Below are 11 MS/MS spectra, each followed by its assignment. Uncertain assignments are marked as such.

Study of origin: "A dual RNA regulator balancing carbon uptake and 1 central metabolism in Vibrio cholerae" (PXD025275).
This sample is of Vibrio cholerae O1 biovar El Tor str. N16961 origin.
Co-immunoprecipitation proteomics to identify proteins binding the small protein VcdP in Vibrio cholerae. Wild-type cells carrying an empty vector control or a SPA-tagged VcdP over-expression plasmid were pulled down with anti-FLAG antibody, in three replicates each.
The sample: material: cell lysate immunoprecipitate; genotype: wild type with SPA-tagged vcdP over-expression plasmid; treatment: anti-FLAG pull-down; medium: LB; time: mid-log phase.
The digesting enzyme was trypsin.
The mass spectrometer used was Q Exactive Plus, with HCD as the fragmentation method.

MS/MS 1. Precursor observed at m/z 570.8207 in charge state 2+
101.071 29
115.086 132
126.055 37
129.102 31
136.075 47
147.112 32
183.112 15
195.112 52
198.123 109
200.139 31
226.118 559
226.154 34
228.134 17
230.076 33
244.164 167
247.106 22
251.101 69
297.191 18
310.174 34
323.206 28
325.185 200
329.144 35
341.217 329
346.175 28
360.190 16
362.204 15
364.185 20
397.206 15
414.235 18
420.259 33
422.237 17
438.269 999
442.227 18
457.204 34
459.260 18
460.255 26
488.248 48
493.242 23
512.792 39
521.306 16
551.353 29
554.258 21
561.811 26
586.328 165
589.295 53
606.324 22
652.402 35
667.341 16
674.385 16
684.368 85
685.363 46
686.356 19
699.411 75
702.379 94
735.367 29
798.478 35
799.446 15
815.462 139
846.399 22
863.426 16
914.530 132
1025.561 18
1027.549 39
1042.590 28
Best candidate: INN(deam)VLPVQSR, about even; else IN(deam)NVLPVQSR, less likely
Peak annotations (first sequence): 101.071 immonium Q, 200.139 a2+, 228.134 b2+, 414.235 a4+, 442.227 b4+, 561.811 precursor-H2O++, 586.328 y5+, 699.411 y6+, 798.478 y7+, 1027.549 y9+

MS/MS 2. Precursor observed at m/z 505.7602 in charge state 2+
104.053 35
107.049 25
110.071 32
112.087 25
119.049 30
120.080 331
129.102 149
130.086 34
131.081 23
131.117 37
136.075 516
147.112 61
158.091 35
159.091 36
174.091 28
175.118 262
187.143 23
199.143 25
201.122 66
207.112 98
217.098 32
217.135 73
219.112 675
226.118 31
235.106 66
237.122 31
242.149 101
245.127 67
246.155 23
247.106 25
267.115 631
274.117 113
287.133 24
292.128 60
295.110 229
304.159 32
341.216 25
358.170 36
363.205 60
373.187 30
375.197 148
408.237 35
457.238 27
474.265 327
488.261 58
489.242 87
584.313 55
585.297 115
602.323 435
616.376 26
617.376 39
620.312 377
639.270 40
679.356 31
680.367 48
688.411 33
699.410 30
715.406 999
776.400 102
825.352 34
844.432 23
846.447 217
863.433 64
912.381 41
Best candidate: YMLQVAER with an M+1 precursor, almost certain
Modifications: none
Chemical formula: C44H72N12O13S
Cleavages seen: 7 of 7
Peak annotations: 104.053 immonium M, 112.087 immonium R-NH3, 136.075 immonium Y, 158.091 y1-NH3+, 175.118 y1+, 242.149 int(LQ), 267.115 a2+, 287.133 y2-NH3+, 295.110 b2+, 304.159 y2+, 341.216 int(LQV), 358.170 y3-NH3+, 373.187 int(MLQ), 375.197 y3+, 457.238 y4-NH3+, 474.265 y4+, 584.313 y5-H2O+, 585.297 y5-NH3+, 602.323 y5+, 715.406 y6+, 846.447 y7+

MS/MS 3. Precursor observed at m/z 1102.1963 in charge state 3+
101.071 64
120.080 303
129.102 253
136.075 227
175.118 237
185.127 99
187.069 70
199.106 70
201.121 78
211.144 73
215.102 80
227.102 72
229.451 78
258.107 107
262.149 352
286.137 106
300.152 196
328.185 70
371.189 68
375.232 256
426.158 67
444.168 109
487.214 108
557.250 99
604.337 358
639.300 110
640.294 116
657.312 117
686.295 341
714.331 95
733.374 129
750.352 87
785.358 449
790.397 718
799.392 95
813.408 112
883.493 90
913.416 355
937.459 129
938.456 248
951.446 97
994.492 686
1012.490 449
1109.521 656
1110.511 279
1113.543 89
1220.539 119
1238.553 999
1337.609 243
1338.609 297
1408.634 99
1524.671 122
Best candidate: N(deam)AAGELEVQVGSQVDVALDAVEDGFGETQLSR, almost certain
Modifications: deamidation on N1
Chemical formula: C139H222N38O55
Mass error: -2.2 ppm
Cleavages seen: 20 of 31
Peak annotations: 101.071 immonium Q, 120.080 immonium F, 175.118 y1+, 185.127 int(AL), 187.069 b2+, 201.121 int(LS), 215.102 int(VD), 258.107 b3+, 262.149 y2+, 286.137 int(DVA), 300.152 int(GEL), 371.189 int(AGEL), 375.232 y3+, 426.158 b5-H2O+, 444.168 b5+, 557.250 b6+, 604.337 y5+, 686.295 b7+, 733.374 y6+, 785.358 b8+, 790.397 y7+, 913.416 b9+, 937.459 y8+, 994.492 y9+, 1012.490 b10+, 1109.521 y10+, 1220.539 y11-H2O+, 1238.553 y11+, 1337.609 y12+, 1338.609 y12+ isotope, 1408.634 y13+

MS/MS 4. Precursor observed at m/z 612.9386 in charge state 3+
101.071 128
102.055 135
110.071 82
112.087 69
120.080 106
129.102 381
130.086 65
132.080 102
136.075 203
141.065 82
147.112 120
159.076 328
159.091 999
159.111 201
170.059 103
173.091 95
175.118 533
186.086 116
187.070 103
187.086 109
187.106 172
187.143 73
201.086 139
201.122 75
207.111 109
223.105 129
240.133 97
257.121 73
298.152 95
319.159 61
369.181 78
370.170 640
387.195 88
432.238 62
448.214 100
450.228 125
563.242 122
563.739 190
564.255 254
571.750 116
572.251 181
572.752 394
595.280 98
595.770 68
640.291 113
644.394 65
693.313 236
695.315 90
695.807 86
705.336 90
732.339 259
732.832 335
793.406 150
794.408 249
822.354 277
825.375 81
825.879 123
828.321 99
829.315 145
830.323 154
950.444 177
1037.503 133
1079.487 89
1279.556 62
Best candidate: DAWGQAEQ(deam)KEENSSTR, highly likely
Modifications: deamidation on Q8
Chemical formula: C74H113N23O32
Mass error: +1.0 ppm
Cleavages seen: 9 of 15
Peak annotations: 101.071 immonium Q, 102.055 immonium E, 112.087 immonium R-NH3, 159.076 a2+, 159.091 immonium W, 173.091 int(AE-CO), 175.118 y1+, 186.086 int(GQ), 187.070 b2+, 201.086 int(AE), 257.121 int(GQA), 450.228 y4+, 563.739 b10-H2O++, 572.752 b10++, 595.770 y10-H2O++, 640.291 y11++, 693.313 y6+, 695.315 y12-H2O++, 695.807 y12-NH3++, 732.832 y13++, 822.354 y7+, 825.879 y14++, 950.444 y8+, 1079.487 y9+, 1279.556 y11+

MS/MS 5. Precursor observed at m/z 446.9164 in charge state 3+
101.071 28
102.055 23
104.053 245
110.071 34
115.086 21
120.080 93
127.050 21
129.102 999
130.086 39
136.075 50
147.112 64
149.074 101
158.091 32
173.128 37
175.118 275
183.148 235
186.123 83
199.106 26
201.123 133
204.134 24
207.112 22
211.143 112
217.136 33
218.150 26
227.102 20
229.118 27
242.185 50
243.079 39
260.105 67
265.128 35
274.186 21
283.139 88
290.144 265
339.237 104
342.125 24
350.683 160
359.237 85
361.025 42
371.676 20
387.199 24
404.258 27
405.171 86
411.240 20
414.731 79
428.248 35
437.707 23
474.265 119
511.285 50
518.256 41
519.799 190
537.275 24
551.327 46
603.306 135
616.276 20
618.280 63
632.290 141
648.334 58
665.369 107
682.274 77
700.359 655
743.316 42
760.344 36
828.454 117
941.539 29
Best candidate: N(deam)GKPLKPEDLAR, almost certain
Modifications: deamidation on N1
Chemical formula: C58H99N17O19
Mass error: -2.2 ppm
Cleavages seen: 8 of 11
Peak annotations: 102.055 immonium E, 158.091 y1-NH3+, 175.118 y1+, 283.139 b3-H2O+, 339.237 int(KPL), 342.125 int(PED), 350.683 y6++, 359.237 y3+, 414.731 y7++, 474.265 y4+, 511.285 b5+, 519.799 y9++, 603.306 y5+, 700.359 y6+, 828.454 y7+, 941.539 y8+

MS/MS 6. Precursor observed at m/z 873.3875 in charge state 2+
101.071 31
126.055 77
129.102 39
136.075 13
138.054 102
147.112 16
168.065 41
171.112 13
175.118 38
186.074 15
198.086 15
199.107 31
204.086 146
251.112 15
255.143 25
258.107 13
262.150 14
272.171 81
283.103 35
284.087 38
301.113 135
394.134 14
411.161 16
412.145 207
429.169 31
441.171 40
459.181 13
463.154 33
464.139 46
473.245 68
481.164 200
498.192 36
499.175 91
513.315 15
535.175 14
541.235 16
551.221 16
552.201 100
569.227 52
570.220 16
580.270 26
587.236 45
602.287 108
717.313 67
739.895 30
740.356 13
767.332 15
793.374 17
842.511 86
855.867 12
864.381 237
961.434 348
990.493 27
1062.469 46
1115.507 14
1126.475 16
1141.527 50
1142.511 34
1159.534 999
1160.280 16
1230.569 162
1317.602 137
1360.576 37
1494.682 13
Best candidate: QN(deam)GQSAPTPFDESNPR, highly likely
Modifications: deamidation on N2
Chemical formula: C72H108N22O29
Mass error: -2.8 ppm
Cleavages seen: 11 of 15
Peak annotations: 101.071 a1+, 171.112 int(PT-CO), 175.118 y1+, 199.107 int(PT), 255.143 y2-NH3+, 272.171 y2+, 283.103 b3-H2O+, 284.087 b3-NH3+, 301.113 b3+, 411.161 b4-H2O+, 412.145 b4-NH3+, 429.169 b4+, 473.245 y4+, 498.192 b5-H2O+, 499.175 b5-NH3+, 569.227 b6-H2O+, 580.270 y10++, 587.236 b6+, 602.287 y5+, 717.313 y6+, 767.332 b8-H2O+, 864.381 y7+, 961.434 y8+, 1126.475 b11-H2O+, 1141.527 y10-H2O+, 1142.511 y10-NH3+, 1159.534 y10+, 1230.569 y11+, 1317.602 y12+

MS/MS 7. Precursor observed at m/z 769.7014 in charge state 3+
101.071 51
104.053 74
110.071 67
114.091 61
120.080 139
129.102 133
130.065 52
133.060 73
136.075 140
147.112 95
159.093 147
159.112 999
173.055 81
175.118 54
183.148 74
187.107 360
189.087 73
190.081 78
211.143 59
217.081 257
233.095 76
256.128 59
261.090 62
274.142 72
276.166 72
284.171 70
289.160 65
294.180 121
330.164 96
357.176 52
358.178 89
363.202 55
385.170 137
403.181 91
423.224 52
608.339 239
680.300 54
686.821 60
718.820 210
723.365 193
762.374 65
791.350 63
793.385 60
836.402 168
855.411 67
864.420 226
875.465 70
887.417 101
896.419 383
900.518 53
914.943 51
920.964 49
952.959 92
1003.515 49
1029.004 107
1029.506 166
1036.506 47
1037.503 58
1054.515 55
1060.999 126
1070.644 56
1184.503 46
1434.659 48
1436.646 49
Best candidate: MENGIGFTSNSYQLDSYIHK with an M+3 precursor, more likely than not; else MEN(deam)GIGFTSNSYQLDSYIHK with an M+2 precursor, less likely
Peak annotations (first sequence): 101.071 immonium Q, 104.053 immonium M, 110.071 immonium H, 120.080 immonium F, 129.102 y1-H2O+, 136.075 immonium Y, 147.112 y1+, 233.095 a2+, 261.090 b2+, 284.171 y2+, 762.374 y6+, 875.465 y7+, 1003.515 y8+

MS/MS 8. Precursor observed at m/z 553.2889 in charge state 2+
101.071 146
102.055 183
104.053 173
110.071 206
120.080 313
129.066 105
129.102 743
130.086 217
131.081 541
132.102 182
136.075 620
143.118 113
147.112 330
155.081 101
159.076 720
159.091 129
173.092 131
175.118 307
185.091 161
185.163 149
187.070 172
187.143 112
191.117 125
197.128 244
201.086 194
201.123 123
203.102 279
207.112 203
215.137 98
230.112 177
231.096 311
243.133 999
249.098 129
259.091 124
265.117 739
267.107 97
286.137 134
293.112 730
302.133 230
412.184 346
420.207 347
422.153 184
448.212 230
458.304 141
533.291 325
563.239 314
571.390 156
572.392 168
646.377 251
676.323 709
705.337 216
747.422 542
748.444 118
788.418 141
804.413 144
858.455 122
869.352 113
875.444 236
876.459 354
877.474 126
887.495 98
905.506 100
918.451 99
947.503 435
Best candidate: SAAETLIGSEK, almost certain
Modifications: none
Chemical formula: C46H80N12O19
Mass error: -2.7 ppm
Cleavages seen: 7 of 10
Specificity: one end was not made by the enzyme
Peak annotations: 102.055 immonium E, 129.102 y1-H2O+, 130.086 y1-NH3+, 131.081 a2+, 147.112 y1+, 159.076 b2+, 230.112 b3+, 302.133 int(AET), 420.207 y4+, 533.291 y5+, 646.377 y6+, 747.422 y7+, 858.455 y8-H2O+, 876.459 y8+, 947.503 y9+

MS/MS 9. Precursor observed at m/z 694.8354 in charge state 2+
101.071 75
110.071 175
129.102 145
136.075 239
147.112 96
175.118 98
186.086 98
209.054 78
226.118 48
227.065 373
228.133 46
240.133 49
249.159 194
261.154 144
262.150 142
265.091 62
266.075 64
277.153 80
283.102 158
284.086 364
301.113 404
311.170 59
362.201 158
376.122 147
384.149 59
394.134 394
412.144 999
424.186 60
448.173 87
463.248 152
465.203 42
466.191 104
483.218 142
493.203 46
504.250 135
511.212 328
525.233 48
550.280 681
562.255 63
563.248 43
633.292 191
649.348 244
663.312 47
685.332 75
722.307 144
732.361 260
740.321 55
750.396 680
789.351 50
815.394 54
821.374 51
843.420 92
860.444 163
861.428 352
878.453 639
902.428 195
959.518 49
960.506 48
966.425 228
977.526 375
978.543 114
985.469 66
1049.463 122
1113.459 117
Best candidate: EN(-nh3)GQVQTVSTTNK, more likely than not
Peak annotations: 101.071 immonium Q, 129.102 y1-H2O+, 147.112 y1+, 186.086 int(GQ), 209.054 b2-H2O+, 227.065 b2+, 228.133 int(QV), 261.154 y2+, 266.075 b3-H2O+, 283.102 int(N(-nh3)GQ), 284.086 b3+, 362.201 y3+, 384.149 a4+, 394.134 b4-H2O+, 412.144 b4+, 463.248 y4+, 483.218 a5+, 493.203 b5-H2O+, 511.212 b5+, 550.280 y5+, 649.348 y6+, 722.307 b7-H2O+, 740.321 b7+, 750.396 y7+, 821.374 b8-H2O+, 860.444 y8-H2O+, 861.428 y8-NH3+, 878.453 y8+, 959.518 y9-H2O+, 977.526 y9+

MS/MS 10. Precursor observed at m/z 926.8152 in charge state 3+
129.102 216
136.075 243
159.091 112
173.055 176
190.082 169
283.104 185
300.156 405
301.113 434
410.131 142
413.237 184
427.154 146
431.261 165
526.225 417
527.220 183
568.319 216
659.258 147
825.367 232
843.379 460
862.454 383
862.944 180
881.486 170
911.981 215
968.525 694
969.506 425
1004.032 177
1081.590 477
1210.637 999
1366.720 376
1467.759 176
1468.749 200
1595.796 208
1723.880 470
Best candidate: N(deam)GQGSVDIAIVGAGATGVELSAELHNAVK, almost certain
Modifications: deamidation on N1
Chemical formula: C118H196N34O43
Mass error: +1.5 ppm
Cleavages seen: 15 of 28
Peak annotations: 129.102 y1-H2O+, 173.055 b2+, 283.104 b3-H2O+, 300.156 int(DIA), 301.113 b3+, 413.237 int(DIAI), 427.154 b5-H2O+, 431.261 y4+, 526.225 b6-H2O+, 568.319 y5+, 659.258 b7+, 825.367 b9-H2O+, 843.379 b9+, 862.454 y18++, 881.486 y8+, 911.981 y19++, 968.525 y9+, 1004.032 y21++, 1081.590 y10+, 1210.637 y11+, 1366.720 y13+, 1467.759 y14+, 1723.880 y18+

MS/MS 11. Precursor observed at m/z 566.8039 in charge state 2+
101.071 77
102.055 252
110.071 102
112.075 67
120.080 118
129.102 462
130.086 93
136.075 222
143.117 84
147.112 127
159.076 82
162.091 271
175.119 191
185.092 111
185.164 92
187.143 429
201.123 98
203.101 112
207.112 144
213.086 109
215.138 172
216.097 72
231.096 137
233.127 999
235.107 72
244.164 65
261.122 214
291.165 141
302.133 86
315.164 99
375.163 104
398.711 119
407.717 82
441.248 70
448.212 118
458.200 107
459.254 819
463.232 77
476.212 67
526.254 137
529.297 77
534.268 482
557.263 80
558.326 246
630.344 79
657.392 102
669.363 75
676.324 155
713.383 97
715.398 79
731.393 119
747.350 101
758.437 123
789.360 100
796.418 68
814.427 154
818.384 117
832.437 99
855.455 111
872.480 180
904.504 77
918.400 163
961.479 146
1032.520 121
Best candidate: (+26)-AYNTVVPASGK, highly likely
Modifications: an acetaldehyde adduct on the N-terminus
Mass error: +0.7 ppm
Cleavages seen: 7 of 10
Peak annotations: 129.102 y1-H2O+, 130.086 y1-NH3+, 136.075 immonium Y, 147.112 y1+, 216.097 int(ASG), 233.127 a2+, 261.122 b2+, 291.165 y3+, 315.164 int(NTV), 375.163 b3+, 441.248 y5-H2O+, 458.200 b4-H2O+, 459.254 y5+, 476.212 b4+, 558.326 y6+, 657.392 y7+, 758.437 y8+, 855.455 y9-NH3+, 872.480 y9+